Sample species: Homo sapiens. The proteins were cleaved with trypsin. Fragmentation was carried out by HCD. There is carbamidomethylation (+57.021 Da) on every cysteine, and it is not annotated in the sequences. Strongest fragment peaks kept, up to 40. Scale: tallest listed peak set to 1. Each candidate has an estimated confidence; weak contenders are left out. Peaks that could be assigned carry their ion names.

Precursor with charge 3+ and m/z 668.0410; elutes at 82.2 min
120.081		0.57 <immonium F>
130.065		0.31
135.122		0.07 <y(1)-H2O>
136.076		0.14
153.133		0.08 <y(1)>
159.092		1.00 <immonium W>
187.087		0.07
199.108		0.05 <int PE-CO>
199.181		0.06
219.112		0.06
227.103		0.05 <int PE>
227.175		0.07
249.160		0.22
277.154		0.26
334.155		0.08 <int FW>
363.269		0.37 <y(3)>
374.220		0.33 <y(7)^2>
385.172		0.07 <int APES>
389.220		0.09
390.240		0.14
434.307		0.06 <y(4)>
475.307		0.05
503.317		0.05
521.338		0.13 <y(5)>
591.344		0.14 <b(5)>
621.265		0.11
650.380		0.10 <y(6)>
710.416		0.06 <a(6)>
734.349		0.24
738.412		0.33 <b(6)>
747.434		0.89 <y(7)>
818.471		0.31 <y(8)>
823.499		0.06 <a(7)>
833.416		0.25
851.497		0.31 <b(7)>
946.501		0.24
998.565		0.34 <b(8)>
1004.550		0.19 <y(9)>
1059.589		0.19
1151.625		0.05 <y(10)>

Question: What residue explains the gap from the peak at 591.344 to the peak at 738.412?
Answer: Between the peaks lies a gap of 147.068, matching phenylalanine (F), for which the residue mass is 147.068.

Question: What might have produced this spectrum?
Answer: K(+6)EDLVFIFWAPESAPLK(+6)
Estimated confidence: very strong